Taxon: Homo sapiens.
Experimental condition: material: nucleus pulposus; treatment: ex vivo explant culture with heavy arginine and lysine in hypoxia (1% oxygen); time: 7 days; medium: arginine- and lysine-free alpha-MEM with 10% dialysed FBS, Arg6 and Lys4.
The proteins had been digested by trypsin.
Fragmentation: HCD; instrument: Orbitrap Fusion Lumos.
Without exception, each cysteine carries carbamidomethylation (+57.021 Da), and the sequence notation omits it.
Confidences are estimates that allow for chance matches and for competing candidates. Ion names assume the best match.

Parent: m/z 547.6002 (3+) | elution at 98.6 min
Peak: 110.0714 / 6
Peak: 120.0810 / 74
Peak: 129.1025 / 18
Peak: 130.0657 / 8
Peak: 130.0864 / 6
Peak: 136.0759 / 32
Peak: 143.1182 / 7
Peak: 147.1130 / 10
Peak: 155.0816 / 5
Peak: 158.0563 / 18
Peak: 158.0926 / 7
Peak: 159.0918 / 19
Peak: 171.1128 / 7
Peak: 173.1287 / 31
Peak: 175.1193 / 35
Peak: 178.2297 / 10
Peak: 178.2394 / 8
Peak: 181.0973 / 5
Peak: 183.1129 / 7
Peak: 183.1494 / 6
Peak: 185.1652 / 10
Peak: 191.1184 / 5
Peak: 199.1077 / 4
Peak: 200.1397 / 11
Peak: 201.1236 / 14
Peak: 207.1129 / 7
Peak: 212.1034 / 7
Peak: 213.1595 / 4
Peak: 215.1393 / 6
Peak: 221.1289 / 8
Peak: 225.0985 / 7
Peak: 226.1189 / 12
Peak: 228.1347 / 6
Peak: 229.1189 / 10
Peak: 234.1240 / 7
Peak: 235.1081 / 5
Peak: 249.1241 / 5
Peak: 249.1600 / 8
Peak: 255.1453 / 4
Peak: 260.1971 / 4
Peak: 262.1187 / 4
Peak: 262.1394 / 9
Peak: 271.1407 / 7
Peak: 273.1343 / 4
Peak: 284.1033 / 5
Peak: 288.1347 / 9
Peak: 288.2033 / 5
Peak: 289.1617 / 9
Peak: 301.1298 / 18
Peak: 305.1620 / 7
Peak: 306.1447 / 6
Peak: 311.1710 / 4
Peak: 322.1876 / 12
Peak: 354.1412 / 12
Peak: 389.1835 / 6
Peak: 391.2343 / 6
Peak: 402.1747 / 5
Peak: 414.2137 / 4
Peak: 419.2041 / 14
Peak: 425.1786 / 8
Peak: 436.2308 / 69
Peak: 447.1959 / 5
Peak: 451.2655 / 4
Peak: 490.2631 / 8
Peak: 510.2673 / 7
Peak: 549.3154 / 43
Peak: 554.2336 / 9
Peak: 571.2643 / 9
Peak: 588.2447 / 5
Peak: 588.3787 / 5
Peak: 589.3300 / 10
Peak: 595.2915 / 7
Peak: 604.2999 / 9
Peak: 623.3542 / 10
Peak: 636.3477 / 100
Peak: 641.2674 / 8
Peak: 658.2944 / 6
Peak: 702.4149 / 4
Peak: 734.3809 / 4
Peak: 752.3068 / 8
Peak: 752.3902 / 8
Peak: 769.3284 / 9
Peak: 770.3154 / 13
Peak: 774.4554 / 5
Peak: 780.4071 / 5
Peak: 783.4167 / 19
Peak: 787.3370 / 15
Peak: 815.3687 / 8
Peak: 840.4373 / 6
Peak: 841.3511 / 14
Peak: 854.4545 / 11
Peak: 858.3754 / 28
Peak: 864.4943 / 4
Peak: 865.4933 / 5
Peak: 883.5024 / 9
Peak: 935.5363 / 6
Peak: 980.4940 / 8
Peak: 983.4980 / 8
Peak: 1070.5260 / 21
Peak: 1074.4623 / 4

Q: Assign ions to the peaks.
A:
110.0714  imm. H
120.0810  imm. F
136.0759  imm. Y
158.0563  b(1)
158.0926  y(1)-NH3
173.1287  SI-CO internal
175.1193  y(1)
183.1129  SI-H2O internal
200.1397  IN-CO internal
201.1236  SI internal
207.1129  FS-CO internal
225.0985  HS internal
228.1347  IN internal
234.1240  NF-CO internal
235.1081  FS internal
262.1187  NF internal
271.1407  b(2)
273.1343  YH-CO internal
288.1347  AFS-H2O internal
301.1298  YH internal
305.1620  y(2)-NH3
306.1447  AFS internal
322.1876  y(2)
354.1412  HSE internal
414.2137  LYH internal
419.2041  y(3)-NH3
425.1786  HSEA internal
436.2308  y(3)
549.3154  y(4)
554.2336  b(4)-NH3
571.2643  b(4)
595.2915  y(10)-H2O²⁺
604.2999  y(10)²⁺
636.3477  y(5)
641.2674  b(5)-NH3
658.2944  b(5)
769.3284  b(6)-H2O
770.3154  b(6)-NH3
783.4167  y(6)
787.3370  b(6)
841.3511  b(7)-NH3
854.4545  y(7)
858.3754  b(7)
983.4980  y(8)
1070.5260  y(9)
1074.4623  b(9)-H2O

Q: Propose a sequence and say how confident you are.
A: [+43.0058]-NLYHSEAFSINFR
Confidence in the match: fairly confident, 90%

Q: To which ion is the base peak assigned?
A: m/z 636.3477 is assigned as y(5), that is, the last 5 residues (SINFR), charge 1+.

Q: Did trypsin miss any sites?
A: Zero.

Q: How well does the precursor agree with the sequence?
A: The calculated m/z equals 547.5987; accordingly, the error equals +2.7 ppm.